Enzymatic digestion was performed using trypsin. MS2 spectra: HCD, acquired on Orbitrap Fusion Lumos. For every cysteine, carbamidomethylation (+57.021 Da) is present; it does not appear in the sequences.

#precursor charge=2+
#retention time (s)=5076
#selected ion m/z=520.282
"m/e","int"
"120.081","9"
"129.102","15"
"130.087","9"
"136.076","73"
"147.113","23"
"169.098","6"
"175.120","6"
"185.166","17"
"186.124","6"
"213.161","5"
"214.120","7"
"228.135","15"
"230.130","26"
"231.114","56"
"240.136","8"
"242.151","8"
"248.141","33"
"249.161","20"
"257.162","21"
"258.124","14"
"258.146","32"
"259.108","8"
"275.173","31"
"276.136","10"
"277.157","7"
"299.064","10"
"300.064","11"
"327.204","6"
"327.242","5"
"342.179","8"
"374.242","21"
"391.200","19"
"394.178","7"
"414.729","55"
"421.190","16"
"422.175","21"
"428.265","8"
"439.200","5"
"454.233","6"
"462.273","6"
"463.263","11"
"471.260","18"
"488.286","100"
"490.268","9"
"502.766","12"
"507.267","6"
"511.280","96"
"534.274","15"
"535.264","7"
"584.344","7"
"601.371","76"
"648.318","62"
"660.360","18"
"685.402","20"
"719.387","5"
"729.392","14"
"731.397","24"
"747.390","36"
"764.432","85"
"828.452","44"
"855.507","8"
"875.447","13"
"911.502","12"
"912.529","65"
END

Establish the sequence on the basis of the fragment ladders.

Precursor m/z = 520.282, charge = 2+, neutral mass = 1038.549 Da.

From the C-terminus, the y series, with water plus one proton (19.018) as its origin:
y1 147.113: +128.095 = K
y2 275.173: +128.060 = Q
y3 374.242: +99.069 = V
y4 488.286: +114.044 = N
y5 601.371: +113.085 = L/I
y6 764.432: +163.061 = Y
y7 911.502: +147.070 = F
Taking the last y ion from MH+ leaves 128.05 = Q

From the N-terminus, the b series, with one proton (1.007) as its origin:
b2 276.136: +275.129 = a gap that fits F + Q, or K + M(+15.99) (order open)
b3 439.200: +163.064 = Y

The match is the peptide QFYINVQK. Its calculated mass is 1038.550 Da. The steps do not tell L from I, so the letters chosen there are not shown by the ladders.

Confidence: 99%
Ions assigned:
- 120.08: Imm-F
- 129.10: y1-18
- 130.09: y1-17
- 136.08: Imm-Y
- 147.11: y1
- 186.12: internal-NV-28
- 214.12: internal-NV
- 228.14: internal-IN
- 248.14: a2
- 249.16: internal-YI-28
- 257.16: y2-18
- 258.12: b2-18
- 258.15: y2-17
- 259.11: b2-17
- 275.17: y2
- 276.14: b2
- 277.16: internal-YI
- 327.20: internal-INV
- 342.18: internal-NVQ
- 374.24: y3
- 391.20: internal-YIN
- 421.19: b3-18
- 422.18: b3-17
- 439.20: b3
- 471.26: y4-17
- 488.29: y4
- 490.27: internal-YINV
- 511.28: parent-18(2+)
- 534.27: b4-18
- 584.34: y5-17
- 601.37: y5
- 648.32: b5-18
- 747.39: b6-18
- 764.43: y6
- 875.45: b7-18
- 911.50: y7